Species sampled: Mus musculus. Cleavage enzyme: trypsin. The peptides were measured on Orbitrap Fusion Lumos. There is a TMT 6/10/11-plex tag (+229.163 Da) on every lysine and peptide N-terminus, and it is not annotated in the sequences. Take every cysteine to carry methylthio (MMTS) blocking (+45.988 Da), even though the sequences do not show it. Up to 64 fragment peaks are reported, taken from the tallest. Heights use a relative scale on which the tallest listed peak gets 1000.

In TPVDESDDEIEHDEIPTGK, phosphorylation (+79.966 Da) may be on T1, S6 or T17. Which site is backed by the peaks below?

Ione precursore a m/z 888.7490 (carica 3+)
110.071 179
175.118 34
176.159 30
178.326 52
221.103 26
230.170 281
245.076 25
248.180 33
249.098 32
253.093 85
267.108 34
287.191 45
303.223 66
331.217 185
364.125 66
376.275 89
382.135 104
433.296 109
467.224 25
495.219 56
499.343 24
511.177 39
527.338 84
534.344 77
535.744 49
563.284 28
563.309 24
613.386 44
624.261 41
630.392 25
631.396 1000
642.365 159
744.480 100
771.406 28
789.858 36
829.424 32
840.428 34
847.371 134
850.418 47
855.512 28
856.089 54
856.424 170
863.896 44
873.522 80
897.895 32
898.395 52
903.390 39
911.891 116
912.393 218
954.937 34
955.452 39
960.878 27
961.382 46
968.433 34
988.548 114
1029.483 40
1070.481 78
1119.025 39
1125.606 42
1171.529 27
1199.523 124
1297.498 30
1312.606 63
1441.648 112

The site is S6, that is, TPVDES(ph)DDEIEHDEIPTGK. b1 at 331.217, b3 at 527.338 and b4 at 642.365: consistent with S6, not with T1. When tested against y4 at 631.396, y5 at 744.480 and y7 at 988.548, the placement at S6 holds and the placement at T17 does not.

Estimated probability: 0.99
Fragment ions: y4 = 631.396 | intact tag = 230.170 | b14-H3PO4++ isotope = 912.393 | b1 = 331.217 | immonium H = 110.071 | b4 = 642.365 | b13-H3PO4++ = 847.371 | b9-H3PO4 = 1199.523 | b14-H3PO4++ = 911.891 | y7 = 988.548 | b11-H3PO4 = 1441.648 | y2 = 433.296 | int(EHD) = 382.135 | y5 = 744.480 | y1 = 376.275 | int(HD) = 253.093 | b3 = 527.338 | y6 = 873.522 | b8-H3PO4 = 1070.481 | y3 = 534.344 | int(EHD-H2O) = 364.125 | a1 = 303.223 | b10-H3PO4 = 1312.606 | int(IEHD) = 495.219 | prec-H3PO4+++ = 856.089 | b14++ isotope = 961.382 | y4-H2O = 613.386 | y8 = 1125.606 | b7-H3PO4 = 955.452 | int(EHDE) = 511.177 | b12-H3PO4++ = 789.858 | b15-H3PO4++ = 968.433 | int(EH) = 267.108 | b6-H3PO4 = 840.428 | int(EH-H2O) = 249.098 | b9 = 1297.498 | b5 = 771.406 | y6-H2O = 855.512 | b14++ = 960.878 | int(DE) = 245.076 | y8++ = 563.309 | a3 = 499.343